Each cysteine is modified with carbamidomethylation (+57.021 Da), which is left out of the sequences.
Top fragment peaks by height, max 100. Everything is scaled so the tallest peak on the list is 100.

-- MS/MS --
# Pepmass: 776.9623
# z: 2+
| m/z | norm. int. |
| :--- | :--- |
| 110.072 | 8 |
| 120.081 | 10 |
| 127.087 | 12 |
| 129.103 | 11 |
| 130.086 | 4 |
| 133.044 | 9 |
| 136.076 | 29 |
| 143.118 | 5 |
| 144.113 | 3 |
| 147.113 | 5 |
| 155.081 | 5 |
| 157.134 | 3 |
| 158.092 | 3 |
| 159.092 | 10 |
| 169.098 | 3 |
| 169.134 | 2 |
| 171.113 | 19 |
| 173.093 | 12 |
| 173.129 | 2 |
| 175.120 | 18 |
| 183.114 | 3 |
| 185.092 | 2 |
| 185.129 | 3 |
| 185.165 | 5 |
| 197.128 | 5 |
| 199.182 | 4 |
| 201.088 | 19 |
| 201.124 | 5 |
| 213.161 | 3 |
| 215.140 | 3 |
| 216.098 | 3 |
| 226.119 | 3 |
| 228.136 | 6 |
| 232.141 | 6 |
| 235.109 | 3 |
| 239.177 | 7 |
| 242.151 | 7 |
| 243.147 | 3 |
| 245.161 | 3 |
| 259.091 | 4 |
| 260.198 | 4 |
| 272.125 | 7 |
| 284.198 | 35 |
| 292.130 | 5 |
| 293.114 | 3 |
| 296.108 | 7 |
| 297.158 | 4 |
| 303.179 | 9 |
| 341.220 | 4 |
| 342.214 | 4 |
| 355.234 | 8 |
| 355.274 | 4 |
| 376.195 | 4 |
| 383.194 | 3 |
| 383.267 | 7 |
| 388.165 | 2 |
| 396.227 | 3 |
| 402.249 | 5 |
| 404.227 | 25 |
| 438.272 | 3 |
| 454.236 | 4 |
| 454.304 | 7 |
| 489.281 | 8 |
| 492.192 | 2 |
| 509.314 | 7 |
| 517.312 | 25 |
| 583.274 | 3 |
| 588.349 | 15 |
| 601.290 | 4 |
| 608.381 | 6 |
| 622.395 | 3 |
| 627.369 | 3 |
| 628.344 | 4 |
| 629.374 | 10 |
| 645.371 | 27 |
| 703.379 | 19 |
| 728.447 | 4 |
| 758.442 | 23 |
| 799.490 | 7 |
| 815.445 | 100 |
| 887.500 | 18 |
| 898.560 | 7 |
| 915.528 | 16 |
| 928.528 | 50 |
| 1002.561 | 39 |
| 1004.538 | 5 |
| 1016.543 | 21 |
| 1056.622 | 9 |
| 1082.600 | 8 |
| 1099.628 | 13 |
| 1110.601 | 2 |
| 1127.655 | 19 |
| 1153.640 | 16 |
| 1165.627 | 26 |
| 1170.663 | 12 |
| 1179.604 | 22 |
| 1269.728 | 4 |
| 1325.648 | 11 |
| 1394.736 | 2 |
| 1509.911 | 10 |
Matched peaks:
m/z 143.118: a2+
m/z 158.092: y1-NH3+
m/z 171.113: b2+
m/z 175.120: y1+
m/z 284.198: b3+
m/z 341.220: internal INI
m/z 342.214: internal VAK(carb)
m/z 355.234: internal ALVA
m/z 355.274: a4+
m/z 383.267: b4+
m/z 402.249: y3+
m/z 454.304: b5+
m/z 608.381: b6-NH3+
m/z 629.374: y5+
m/z 815.445: y7+
m/z 928.528: y8+
m/z 1082.600: y9-NH3+
m/z 1099.628: y9+
m/z 1153.640: y10-NH3+
m/z 1170.663: y10+
m/z 1269.728: y11+
Best candidate: VALVAK(carb)IGENINIR - 90%
Modified residues: carbamylation on K6; Elemental formula: C68H121N21O20; Error: +0.2 ppm; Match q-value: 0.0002; From protein: Elongation factor Ts (tsf, A0ABD0BS32); Residues: 120-133; Species: Enterobacter cloacae

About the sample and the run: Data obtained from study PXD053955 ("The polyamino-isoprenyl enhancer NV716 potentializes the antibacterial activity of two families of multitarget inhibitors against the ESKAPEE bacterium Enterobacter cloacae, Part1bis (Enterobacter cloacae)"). Derived from Enterobacter cloacae. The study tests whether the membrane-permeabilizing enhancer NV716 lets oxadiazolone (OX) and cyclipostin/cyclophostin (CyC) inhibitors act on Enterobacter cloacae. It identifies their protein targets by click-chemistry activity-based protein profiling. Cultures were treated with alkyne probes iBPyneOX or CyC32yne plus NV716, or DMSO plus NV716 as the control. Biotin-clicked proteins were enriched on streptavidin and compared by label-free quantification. The sample: strain: ATCC 23355; material: cell lysate; extract: streptavidin enrichment of click-labelled proteins. Proteolytic enzyme: trypsin. The mass spectrometer used for acquisition was Q Exactive Plus. These are deconvoluted peaks, so an ion of higher charge, the precursor included, can appear at its 1+ m/z.